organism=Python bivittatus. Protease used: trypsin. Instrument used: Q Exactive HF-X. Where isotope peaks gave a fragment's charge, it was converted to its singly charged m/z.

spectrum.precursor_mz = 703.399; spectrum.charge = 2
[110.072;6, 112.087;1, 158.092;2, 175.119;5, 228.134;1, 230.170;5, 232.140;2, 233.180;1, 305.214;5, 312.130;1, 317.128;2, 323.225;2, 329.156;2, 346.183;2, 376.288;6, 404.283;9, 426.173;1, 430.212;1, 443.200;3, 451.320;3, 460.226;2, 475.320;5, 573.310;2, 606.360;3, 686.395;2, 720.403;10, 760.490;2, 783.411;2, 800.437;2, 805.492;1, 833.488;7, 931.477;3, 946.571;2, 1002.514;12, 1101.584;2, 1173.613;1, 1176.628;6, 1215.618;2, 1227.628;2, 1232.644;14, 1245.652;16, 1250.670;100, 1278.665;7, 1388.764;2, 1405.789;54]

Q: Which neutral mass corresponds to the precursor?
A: By the relation M = (m/z − 1.00728) × 2, M is 1404.783 Da.

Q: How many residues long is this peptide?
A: Length: 10 residues.

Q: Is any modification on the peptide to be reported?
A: Yes - a TMTpro tag on the N-terminus.

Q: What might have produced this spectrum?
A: [+304.2071]-VAMNILNNGR [99%]

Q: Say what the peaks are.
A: 175.119 -> y1 | 232.140 -> y2 | 346.183 -> y3 | 460.226 -> y4 | 573.310 -> y5 | 686.395 -> y6 | 800.437 -> y7 | 931.477 -> y8 | 1002.514 -> y9 | 404.283 -> b1 | 475.320 -> b2 | 606.360 -> b3 | 720.403 -> b4 | 833.488 -> b5 | 946.571 -> b6 | 158.092 -> y1-NH3 | 329.156 -> y3-NH3 | 443.200 -> y4-NH3 | 783.411 -> y7-NH3 | 376.288 -> a1 | 805.492 -> a5 | 1405.789 -> p | 317.128 -> int. AMN | 430.212 -> int. AMNI | 112.087 -> imm R-NH3 | 305.214 -> intact tag

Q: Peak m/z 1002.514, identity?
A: That peak, m/z 1002.514, is y9: the last 9 residues (AMNILNNGR), charge 1+.

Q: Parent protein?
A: Very long-chain specific acyl-CoA dehydrogenase, mitochondrial (ACADVL, A0A9F2RBI8), residues 345 to 354.

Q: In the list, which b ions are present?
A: b1, b2, b3, b4, b5 and b6.

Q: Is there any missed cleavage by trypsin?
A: None were missed.